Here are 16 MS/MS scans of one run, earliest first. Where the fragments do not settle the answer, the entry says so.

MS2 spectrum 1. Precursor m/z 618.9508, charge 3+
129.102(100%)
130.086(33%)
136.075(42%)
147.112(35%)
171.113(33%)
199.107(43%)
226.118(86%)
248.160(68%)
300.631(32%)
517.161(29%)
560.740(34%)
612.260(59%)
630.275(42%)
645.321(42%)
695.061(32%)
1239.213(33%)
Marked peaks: 147.112 -> y1 | 248.160 -> y2 | 645.321 -> y6 | 199.107 -> b2 | 630.275 -> b6 | 129.102 -> y1-18 | 130.086 -> y1-17 | 612.260 -> b6-18 | 171.113 -> a2 | 226.118 -> int. PQ
First choice: TPQSDTPPEQEGPQDTK (90%)
Formula: C76H119N21O33
Monoisotopic mass: 1853.8279 Da
Error: +1.4 ppm
Intensity explained: 73%
Bond coverage: 5 of 16

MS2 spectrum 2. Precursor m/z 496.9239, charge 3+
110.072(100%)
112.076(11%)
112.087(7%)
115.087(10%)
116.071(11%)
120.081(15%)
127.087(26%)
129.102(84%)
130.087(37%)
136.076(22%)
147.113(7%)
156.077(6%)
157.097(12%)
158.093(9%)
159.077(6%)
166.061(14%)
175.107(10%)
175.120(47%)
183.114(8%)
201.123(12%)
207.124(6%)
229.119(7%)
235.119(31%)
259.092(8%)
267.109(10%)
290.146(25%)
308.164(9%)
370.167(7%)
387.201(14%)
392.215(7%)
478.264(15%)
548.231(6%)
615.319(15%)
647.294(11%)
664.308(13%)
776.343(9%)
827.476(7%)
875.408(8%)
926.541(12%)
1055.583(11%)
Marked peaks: 175.120 -> y1 | 290.146 -> y2 | 548.231 -> y4 | 647.294 -> y5 | 776.343 -> y6 | 875.408 -> y7 | 158.093 -> y1-17 | 370.167 -> b3-17 | 235.119 -> b4-17^2+ | 112.087 -> R-17 immonium
First choice: KEEVKVEVE(+14.02)DDR (60%); or KEEVKVEVED(+14.02)DR (25%)

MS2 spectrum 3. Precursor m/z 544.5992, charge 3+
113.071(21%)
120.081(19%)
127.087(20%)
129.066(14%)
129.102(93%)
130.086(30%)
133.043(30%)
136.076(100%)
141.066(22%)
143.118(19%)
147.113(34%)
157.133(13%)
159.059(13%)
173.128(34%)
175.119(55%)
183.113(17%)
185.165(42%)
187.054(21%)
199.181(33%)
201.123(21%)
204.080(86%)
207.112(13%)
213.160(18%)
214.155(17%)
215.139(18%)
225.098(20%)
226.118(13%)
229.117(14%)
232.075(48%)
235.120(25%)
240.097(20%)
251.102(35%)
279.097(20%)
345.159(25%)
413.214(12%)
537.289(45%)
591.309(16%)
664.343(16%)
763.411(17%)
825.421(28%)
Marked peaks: 147.113 -> y1 | 591.309 -> y5 | 825.421 -> y7 | 413.214 -> y7^2+ | 232.075 -> b2 | 345.159 -> b3 | 129.102 -> y1-18 | 130.086 -> y1-17 | 133.043 -> a1 | 204.080 -> a2 | 136.076 -> Y immonium
First choice: C(+57.02)ALIDYAPHSNKDK (85%)
Formula: C70H110N20O23S
Monoisotopic mass: 1630.7773 Da
Error: -1.0 ppm
Intensity explained: 44%
Bond coverage: 5 of 13

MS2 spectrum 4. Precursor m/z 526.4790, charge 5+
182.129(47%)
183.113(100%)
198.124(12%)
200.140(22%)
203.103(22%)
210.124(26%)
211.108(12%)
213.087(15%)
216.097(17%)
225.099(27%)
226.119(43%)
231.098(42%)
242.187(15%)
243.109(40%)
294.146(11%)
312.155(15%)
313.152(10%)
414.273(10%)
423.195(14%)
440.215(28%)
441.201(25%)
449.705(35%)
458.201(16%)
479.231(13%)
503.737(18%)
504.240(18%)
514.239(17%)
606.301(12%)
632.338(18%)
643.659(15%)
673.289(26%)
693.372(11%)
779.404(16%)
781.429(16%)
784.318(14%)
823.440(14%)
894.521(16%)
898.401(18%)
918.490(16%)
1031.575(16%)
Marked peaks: 243.109 -> y2 | 458.201 -> y4 | 673.289 -> y6 | 898.401 -> y8 | 449.705 -> y8^2+ | 779.404 -> y14^2+ | 643.659 -> y18^3+ | 225.099 -> y2-18 | 784.318 -> y7-17 | 210.124 -> b2-18 | 211.108 -> b2-17 | 312.155 -> b3-17 | 440.215 -> b4-18 | 441.201 -> b4-17 | 200.140 -> a2 | 313.152 -> int. PQS
First choice: QVTELKLSGNRGPLVHPQSQSQSH picked at isotope +1 (90%)
Formula: C111H183N37O37
Monoisotopic mass: 2626.3576 Da
Intensity explained: 39%
Bond coverage: 6 of 23

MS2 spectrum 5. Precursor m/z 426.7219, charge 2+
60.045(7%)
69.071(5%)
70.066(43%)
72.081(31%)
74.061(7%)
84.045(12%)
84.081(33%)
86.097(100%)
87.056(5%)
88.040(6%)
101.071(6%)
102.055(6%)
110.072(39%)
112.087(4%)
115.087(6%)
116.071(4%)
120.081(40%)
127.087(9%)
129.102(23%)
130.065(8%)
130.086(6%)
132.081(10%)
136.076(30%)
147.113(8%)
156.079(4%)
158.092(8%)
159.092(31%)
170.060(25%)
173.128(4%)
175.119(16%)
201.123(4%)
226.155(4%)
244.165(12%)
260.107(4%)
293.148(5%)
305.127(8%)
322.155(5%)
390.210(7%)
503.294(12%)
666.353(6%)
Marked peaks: 175.119 -> y1 | 390.210 -> y4 | 503.294 -> y5 | 666.353 -> y6 | 158.092 -> y1-17 | 322.155 -> a2 | 74.061 -> T immonium | 86.097 -> L/I immonium | 112.087 -> R-17 immonium | 136.076 -> Y immonium | 159.092 -> W immonium
First choice: WYITGGR (80%)

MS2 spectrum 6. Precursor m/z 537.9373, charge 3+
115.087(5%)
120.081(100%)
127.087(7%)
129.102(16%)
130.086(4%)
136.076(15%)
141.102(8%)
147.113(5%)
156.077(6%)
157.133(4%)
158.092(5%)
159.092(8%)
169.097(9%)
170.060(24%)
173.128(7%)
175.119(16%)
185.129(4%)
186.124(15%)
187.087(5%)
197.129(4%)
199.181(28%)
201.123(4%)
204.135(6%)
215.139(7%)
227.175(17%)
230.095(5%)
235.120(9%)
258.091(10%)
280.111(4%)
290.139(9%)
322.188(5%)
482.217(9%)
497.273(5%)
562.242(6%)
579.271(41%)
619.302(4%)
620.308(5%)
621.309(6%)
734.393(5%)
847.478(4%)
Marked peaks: 175.119 -> y1 | 322.188 -> y2 | 482.217 -> y3 | 579.271 -> y4 | 290.139 -> y4^2+ | 158.092 -> y1-17 | 562.242 -> y4-17 | 497.273 -> b4-18 | 173.128 -> int. SI-28 | 201.123 -> int. SI | 230.095 -> int. PC(+57.02)-28 | 258.091 -> int. PC(+57.02) | 120.081 -> F immonium
First choice: (+57.02)-EIKSISNGFPC(+57.02)FR (20%); or EIK(+57.02)SISNGFPC(+57.02)FR (15%)

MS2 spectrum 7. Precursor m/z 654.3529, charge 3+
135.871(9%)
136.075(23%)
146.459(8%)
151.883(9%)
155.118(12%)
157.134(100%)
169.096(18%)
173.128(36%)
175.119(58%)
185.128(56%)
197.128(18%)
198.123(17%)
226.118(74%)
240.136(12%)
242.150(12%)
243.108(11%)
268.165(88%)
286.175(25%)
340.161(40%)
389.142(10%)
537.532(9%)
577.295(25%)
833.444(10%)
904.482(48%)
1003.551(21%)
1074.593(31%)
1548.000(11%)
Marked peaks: 175.119 -> y1 | 577.295 -> y5 | 833.444 -> y7 | 904.482 -> y8 | 1003.551 -> y9 | 1074.593 -> y10 | 185.128 -> b2 | 286.175 -> b3 | 268.165 -> b3-18 | 157.134 -> a2 | 197.128 -> int. VP | 198.123 -> int. PQ-28 | 226.118 -> int. PQ | 242.150 -> int. AVA | 243.108 -> int. QN | 340.161 -> int. PQN | 136.075 -> Y immonium
First choice: ALTVPQNYAVAAK(+57.02)SLSDR (40%)

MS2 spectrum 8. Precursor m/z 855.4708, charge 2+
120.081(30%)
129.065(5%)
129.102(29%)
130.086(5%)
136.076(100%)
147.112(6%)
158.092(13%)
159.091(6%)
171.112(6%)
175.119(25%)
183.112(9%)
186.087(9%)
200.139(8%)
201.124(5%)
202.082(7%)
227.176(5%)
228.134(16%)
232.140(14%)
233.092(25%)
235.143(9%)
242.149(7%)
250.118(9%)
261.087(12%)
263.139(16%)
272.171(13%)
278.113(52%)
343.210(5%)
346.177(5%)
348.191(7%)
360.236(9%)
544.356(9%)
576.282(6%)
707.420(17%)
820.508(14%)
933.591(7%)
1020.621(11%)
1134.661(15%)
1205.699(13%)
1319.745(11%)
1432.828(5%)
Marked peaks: 175.119 -> y1 | 232.140 -> y2 | 360.236 -> y3 | 544.356 -> y5 | 707.420 -> y6 | 820.508 -> y7 | 933.591 -> y8 | 1020.621 -> y9 | 1134.661 -> y10 | 1205.699 -> y11 | 1319.745 -> y12 | 1432.828 -> y13 | 278.113 -> b2 | 576.282 -> b5 | 158.092 -> y1-17 | 343.210 -> y3-17 | 261.087 -> b2-17 | 250.118 -> a2 | 183.112 -> int. SI-18 | 186.087 -> int. NA | 200.139 -> int. NL-28 | 201.124 -> int. SI | 202.082 -> int. NS | 227.176 -> int. II | 228.134 -> int. NL | 348.191 -> int. IYA | 136.076 -> Y immonium
First choice: YNLNANSIIYALKGR (50%); or YNLNANSILYALKGR (50%)

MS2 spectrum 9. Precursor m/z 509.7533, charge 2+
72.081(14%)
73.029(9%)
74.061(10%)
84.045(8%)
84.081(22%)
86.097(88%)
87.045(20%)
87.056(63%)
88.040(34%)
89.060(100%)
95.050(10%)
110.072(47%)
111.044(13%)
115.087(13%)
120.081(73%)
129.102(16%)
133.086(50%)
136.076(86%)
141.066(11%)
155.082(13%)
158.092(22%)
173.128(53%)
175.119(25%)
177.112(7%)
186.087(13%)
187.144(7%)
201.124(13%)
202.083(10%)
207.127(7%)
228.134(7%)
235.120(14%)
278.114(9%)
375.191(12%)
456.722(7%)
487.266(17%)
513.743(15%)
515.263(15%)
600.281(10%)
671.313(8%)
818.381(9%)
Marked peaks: 175.119 -> y1 | 600.281 -> y4 | 671.313 -> y5 | 818.381 -> y6 | 201.124 -> b2 | 158.092 -> y1-17 | 173.128 -> a2 | 86.097 -> L/I immonium | 88.040 -> D immonium | 120.081 -> F immonium | 136.076 -> Y immonium
First choice: SLFAYFDR (65%)

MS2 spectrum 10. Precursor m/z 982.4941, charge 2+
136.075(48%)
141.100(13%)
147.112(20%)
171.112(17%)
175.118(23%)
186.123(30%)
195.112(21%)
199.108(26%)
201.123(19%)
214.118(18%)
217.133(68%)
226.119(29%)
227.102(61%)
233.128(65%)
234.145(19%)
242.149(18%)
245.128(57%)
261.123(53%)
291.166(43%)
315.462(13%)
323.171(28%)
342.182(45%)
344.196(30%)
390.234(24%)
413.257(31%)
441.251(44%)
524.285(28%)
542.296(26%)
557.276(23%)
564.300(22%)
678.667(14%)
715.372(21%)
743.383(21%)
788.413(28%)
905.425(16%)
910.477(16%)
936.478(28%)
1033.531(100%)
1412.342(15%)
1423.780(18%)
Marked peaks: 147.112 -> y1 | 234.145 -> y2 | 291.166 -> y3 | 390.234 -> y4 | 564.300 -> y6 | 936.478 -> y9 | 1033.531 -> y10 | 261.123 -> b2 | 233.128 -> a2 | 323.171 -> int. PPQ | 342.182 -> int. PPF | 344.196 -> int. PFV | 441.251 -> int. PPFV | 542.296 -> int. PPFVT | 136.075 -> Y immonium
First choice: YPEPPFVTPPQFSSVGSK (90%)
Formula: C93H134N20O27
Monoisotopic mass: 1962.9727 Da
Error: +0.5 ppm
Intensity explained: 48%
Bond coverage: 8 of 17

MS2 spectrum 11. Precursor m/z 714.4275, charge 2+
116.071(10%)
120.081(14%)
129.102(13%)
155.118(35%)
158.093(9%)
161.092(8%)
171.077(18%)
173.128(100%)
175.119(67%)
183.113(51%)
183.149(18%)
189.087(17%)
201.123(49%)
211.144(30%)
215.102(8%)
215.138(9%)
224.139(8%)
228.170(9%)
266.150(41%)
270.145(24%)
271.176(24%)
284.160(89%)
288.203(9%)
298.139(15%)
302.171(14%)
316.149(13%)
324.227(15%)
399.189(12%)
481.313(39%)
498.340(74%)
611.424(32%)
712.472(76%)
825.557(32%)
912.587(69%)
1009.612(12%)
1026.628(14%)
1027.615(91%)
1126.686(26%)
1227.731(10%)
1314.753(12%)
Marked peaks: 175.119 -> y1 | 288.203 -> y2 | 498.340 -> y4 | 611.424 -> y5 | 712.472 -> y6 | 825.557 -> y7 | 912.587 -> y8 | 1027.615 -> y9 | 1126.686 -> y10 | 1227.731 -> y11 | 1314.753 -> y12 | 201.123 -> b2 | 302.171 -> b3 | 158.093 -> y1-17 | 271.176 -> y2-17 | 481.313 -> y4-17 | 1009.612 -> y9-18 | 183.113 -> b2-18 | 284.160 -> b3-18 | 173.128 -> a2 | 161.092 -> int. ST-28 | 171.077 -> int. ST-18 | 183.149 -> int. LP-28 | 189.087 -> int. ST | 211.144 -> int. LP | 215.102 -> int. VN(+0.98) | 215.138 -> int. LT | 298.139 -> int. TVN(+0.98)-18 | 316.149 -> int. TVN(+0.98) | 324.227 -> int. LPI
First choice: ISTVN(+0.98)SLTLPILR (98%)
Formula: C64H114N16O20
Monoisotopic mass: 1426.8395 Da
Error: +0.6 ppm
Intensity explained: 85%
Bond coverage: 11 of 12

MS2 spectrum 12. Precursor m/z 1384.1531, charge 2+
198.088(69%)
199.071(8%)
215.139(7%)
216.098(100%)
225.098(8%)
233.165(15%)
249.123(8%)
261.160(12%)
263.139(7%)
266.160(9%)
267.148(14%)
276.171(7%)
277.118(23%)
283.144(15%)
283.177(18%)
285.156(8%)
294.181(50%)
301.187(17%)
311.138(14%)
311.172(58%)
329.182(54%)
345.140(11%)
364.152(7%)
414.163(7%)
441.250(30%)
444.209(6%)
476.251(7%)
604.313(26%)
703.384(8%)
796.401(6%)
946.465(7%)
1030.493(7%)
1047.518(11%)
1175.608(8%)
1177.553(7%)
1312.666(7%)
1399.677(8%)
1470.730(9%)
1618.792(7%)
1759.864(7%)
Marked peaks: -
First choice: no reliable match

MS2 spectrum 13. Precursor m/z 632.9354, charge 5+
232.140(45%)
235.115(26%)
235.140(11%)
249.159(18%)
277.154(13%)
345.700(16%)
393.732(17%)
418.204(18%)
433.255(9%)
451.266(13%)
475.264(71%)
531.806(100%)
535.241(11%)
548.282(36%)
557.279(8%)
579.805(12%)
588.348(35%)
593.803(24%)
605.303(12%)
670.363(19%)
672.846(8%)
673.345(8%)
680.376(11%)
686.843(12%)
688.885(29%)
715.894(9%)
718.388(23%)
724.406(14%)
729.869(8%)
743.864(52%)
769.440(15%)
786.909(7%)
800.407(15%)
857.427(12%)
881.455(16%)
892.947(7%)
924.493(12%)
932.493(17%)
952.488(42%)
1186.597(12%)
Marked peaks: 232.140 -> y2 | 418.204 -> y4 | 393.732 -> y7^2+ | 475.264 -> y8^2+ | 531.806 -> y9^2+ | 588.348 -> y10^2+ | 688.885 -> y12^2+ | 724.406 -> y13^2+ | 277.154 -> b2 | 433.255 -> b3 | 548.282 -> b4 | 605.303 -> b5 | 718.388 -> b6 | 881.455 -> b7 | 952.488 -> b8 | 1186.597 -> b10 | 593.803 -> b10^2+ | 686.843 -> b11^2+ | 743.864 -> b12^2+ | 800.407 -> b13^2+ | 857.427 -> b14^2+ | 892.947 -> b15^2+ | 557.279 -> y5-17 | 670.363 -> y6-17 | 932.493 -> y8-17 | 680.376 -> y12-17^2+ | 715.894 -> y13-17^2+ | 249.159 -> a2 | 924.493 -> a8 | 535.241 -> int. PHWN
First choice: LYRN(+0.98)GIYAPHWNINANSLLYVIRGEGR (98%)
Formula: C144H218N42O39
Monoisotopic mass: 3159.6366 Da
Error: +1.3 ppm
Intensity explained: 85%
Bond coverage: 19 of 26

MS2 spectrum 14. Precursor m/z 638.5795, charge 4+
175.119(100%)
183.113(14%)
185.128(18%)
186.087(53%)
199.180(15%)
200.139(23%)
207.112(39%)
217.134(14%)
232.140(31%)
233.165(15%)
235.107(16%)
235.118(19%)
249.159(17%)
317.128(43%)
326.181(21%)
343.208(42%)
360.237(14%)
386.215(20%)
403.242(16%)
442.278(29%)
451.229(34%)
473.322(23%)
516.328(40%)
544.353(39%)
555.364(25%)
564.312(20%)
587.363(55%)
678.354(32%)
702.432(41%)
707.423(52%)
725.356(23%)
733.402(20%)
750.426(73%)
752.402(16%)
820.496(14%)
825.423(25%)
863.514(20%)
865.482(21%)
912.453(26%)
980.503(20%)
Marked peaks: 175.119 -> y1 | 232.140 -> y2 | 403.242 -> y3 | 516.328 -> y4 | 587.363 -> y5 | 750.426 -> y6 | 863.514 -> y7 | 186.087 -> b2 | 317.128 -> b3 | 386.215 -> y3-17 | 733.402 -> y6-17 | 185.128 -> int. AL | 207.112 -> int. YA-28 | 235.107 -> int. YA
First choice: NAMFVPH(+15.99)YNLNANSVLYALK(+43.01)GR (25%); or NAMFVP(+15.99)HYNLNANSVLYALK(+43.01)GR (10%); or NAM(+15.99)FVPHYNLNANSVLYALK(+43.01)GR (5%)

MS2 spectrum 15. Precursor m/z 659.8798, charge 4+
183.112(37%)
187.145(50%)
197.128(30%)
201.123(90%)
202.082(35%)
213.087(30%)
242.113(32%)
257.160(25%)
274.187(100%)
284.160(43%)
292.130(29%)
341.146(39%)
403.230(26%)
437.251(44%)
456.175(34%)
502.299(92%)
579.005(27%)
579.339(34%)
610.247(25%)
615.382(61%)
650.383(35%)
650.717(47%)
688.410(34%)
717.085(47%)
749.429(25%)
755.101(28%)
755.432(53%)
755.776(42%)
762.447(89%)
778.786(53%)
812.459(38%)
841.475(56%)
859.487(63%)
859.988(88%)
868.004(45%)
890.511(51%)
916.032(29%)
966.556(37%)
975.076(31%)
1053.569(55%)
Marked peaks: 274.187 -> y2 | 437.251 -> y3 | 868.004 -> y14^2+ | 579.005 -> y14^3+ | 975.076 -> y16^2+ | 650.383 -> y16^3+ | 717.085 -> y18^3+ | 755.101 -> y19^3+ | 778.786 -> y20^3+ | 812.459 -> y21^3+ | 841.475 -> y22^3+ | 201.123 -> b2 | 257.160 -> y2-17 | 859.487 -> y14-17^2+ | 916.032 -> y15-17^2+ | 966.556 -> y16-17^2+ | 183.112 -> b2-18 | 284.160 -> b3-18 | 197.128 -> int. PV | 202.082 -> int. NS | 579.339 -> y14^3+ isotope | 650.717 -> y16^3+ isotope | 755.432 -> y19^3+ isotope | 859.988 -> y14-17^2+ isotope
First choice: ISTANSLTLPVLRYLRLSAEYVR picked at isotope +1 (90%)
Formula: C119H199N33O34
Monoisotopic mass: 2634.4857 Da
Intensity explained: 61%
Bond coverage: 9 of 22

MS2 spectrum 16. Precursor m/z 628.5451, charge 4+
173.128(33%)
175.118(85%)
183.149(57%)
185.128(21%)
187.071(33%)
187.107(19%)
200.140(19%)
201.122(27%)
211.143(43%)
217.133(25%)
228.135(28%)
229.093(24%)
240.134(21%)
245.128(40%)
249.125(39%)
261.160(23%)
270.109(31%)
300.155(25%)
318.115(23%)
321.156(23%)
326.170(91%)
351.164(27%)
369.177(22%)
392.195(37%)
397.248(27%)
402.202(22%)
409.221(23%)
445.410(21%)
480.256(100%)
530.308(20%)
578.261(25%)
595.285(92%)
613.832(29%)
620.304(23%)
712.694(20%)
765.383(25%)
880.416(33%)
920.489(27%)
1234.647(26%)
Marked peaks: 175.118 -> y1 | 409.221 -> y3 | 480.256 -> y4 | 595.285 -> y5 | 765.383 -> y7 | 880.416 -> y8 | 185.128 -> b2 | 300.155 -> b3 | 578.261 -> b5 | 321.156 -> y2-17 | 392.195 -> y3-17
First choice: IADMFPFFEGTVFEN(+0.98)GIDAAYR (90%)
Formula: C117H163N25O35S
Monoisotopic mass: 2510.1464 Da
Error: +1.9 ppm
Intensity explained: 37%
Bond coverage: 9 of 21

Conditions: Enzyme: trypsin. Peptide fragmentation: HCD.